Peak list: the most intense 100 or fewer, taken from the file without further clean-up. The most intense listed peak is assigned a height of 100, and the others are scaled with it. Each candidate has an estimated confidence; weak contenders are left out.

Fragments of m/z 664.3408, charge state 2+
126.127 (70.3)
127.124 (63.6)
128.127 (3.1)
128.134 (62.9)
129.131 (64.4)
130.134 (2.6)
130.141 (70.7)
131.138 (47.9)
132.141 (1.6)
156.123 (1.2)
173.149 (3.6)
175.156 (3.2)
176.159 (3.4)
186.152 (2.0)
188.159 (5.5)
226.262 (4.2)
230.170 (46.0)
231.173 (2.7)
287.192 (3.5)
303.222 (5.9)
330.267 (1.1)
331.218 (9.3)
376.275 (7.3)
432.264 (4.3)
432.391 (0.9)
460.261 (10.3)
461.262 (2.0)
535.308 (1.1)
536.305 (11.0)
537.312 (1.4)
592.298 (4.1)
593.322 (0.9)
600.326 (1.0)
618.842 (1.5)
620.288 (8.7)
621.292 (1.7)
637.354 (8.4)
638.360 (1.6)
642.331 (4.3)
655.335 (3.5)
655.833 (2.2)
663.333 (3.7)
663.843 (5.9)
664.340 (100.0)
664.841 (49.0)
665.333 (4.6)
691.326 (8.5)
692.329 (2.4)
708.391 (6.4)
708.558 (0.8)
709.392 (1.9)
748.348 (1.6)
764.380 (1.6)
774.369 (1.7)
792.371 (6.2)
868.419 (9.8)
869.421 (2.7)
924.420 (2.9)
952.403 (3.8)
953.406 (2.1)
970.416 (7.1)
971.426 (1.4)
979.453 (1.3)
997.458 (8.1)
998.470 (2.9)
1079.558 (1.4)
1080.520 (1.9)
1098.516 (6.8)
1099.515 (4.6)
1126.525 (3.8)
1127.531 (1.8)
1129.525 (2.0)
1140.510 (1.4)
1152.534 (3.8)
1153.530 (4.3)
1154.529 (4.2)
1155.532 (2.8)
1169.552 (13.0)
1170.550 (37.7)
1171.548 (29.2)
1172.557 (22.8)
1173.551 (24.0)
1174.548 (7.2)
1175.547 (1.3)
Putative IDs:
* [TMT6plex]-TEC[Carbamidomethyl]ATC[Carbamidomethyl]K[TMT6plex], 99%
Elemental formula: C48[13C]8H96N12[15N]2O18S2 | Calculated monoisotopic mass: 1326.6678 Da | Bonds covered: 6 of 6 | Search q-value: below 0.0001 | From protein: PHD finger protein 14 (PHF14, O94880) | Observed mass: 1326.667 Da | Order taken from the database: none
Fragment annotation: p++ 664.340, tag reporter 130.141, tag reporter 126.127, tag reporter 129.131, tag reporter 127.124, tag reporter 128.134, p++ isotope 664.841, tag reporter 131.138, tag ion 230.170, y2 536.305, b2 460.261, y5 868.419, b1 331.218, b3 620.288, b4 691.326, y3 637.354, y6 997.458, y1 376.275, y4 708.391, b5 792.371, a1 303.222, a2 432.264, a3 592.298, b6 952.403, a4 663.333, p-H2O++ 655.335, tag reporter 128.127, y6 isotope 998.470, tag ion isotope 231.173, y5 isotope 869.421, tag reporter 130.134, b4 isotope 692.329, p-H2O++ isotope 655.833, b6 isotope 953.406, b2 isotope 461.262, y4 isotope 709.392, b3 isotope 621.292, b5-H2O 774.369, a5 764.380, tag reporter isotope 132.141, y3 isotope 638.360, y2 isotope 537.312, y6-H2O 979.453

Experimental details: The sample material stems from Homo sapiens. The sample: strain: SaOS-2; material: osteosarcoma cells; tmt mix: MST4 overexpression and empty vector control, three replicates each. enzyme=trypsin. Peptides were fragmented with HCD and the spectra were recorded on Orbitrap Fusion.